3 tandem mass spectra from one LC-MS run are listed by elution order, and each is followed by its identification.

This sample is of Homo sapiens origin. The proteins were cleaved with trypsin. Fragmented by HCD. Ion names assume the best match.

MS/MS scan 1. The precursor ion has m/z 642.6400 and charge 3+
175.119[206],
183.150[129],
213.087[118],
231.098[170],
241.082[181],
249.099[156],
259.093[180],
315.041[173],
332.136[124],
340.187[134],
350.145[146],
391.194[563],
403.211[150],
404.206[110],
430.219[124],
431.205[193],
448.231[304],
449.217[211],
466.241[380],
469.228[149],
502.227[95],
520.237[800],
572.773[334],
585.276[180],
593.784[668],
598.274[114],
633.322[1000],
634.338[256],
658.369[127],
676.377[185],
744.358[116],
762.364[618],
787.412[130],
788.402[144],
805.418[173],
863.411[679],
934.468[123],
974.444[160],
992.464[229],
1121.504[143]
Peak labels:
y1 +R 175.119
y3 +SE 391.194
y4 +E 520.237
y5 +L 633.322
y6 +E 762.364
y7 +T 863.411
y8 +Q(+0.98) 992.464
y9 +E 1121.504
b4 466.241
b6 +PL 676.377
b7 +E 805.418
b7^2 403.211
b8 +E 934.468
y4-H2O 502.227
y6-H2O 744.358
y8-H2O 974.444
b2-NH3 249.099
b3-NH3 350.145
b4-H2O 448.231
b4-NH3 449.217
b6-H2O 658.369
b7-H2O 787.412
b7-NH3 788.402
int Q(+0.98)T-H2O 213.087
int Q(+0.98)T 231.098
int EE-H2O 241.082
int EE 259.093
int PLE 340.187
int PLEE 469.228
int PLEEQ(+0.98) 598.274
Sequences that fit:
  QHTVPLEEQ(+0.98)TELESER (confidence 0.99)

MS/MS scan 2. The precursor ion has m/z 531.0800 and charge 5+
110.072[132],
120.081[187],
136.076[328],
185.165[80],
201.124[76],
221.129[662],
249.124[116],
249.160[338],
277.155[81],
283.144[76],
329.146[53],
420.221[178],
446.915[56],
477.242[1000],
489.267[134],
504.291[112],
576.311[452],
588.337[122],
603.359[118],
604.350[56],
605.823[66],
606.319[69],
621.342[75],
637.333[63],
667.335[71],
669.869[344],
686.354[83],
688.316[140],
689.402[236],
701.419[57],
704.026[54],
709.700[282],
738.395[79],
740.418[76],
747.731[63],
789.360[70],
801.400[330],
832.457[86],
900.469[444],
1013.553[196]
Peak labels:
y4 504.291
y5 +V 603.359
y6 +H 740.418
y11^2 621.342
y12^2 +P 669.869
y12^3 446.915
y13^2 +H 738.395
y19^3 709.700
b2 +TF 249.124
a2 221.129
int AEQ 329.146
imm(H) 110.072
imm(F) 120.081
imm(Y) 136.076
Sequences that fit:
  TFYIAEQVSHHPPVSAFHVSNRK (confidence 0.90)

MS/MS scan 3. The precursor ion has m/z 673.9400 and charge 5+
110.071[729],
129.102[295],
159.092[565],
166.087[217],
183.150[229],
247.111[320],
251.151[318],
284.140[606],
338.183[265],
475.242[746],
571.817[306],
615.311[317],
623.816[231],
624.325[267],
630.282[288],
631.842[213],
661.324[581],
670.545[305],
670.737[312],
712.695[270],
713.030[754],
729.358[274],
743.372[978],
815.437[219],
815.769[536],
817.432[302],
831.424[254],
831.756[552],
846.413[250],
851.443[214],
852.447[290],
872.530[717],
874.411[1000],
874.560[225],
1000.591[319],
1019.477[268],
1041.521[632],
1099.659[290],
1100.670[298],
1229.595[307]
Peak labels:
y2 +YR 338.183
y3 +H 475.242
y4 +W 661.324
y7 +TQE 1019.477
y9 +PI 1229.595
y9^2 615.311
y11^2 +LD 729.358
b5 630.282
b6 +L 743.372
b7 +M 874.411
b17^3 712.695
a7 846.413
int HL 251.151
int PW 284.140
imm(H) 110.071
imm(W) 159.092
b17^3+i 713.030
Sequences that fit:
  ERQESLMPWKPQLFHLDPITQEWHYR selected as M+1 (confidence 0.85)
  ERQESLMPWKPQ(+0.98)LFHLDPITQEWHYR (confidence 0.05)
Deamidation and a 13C precursor both add about 1 Da.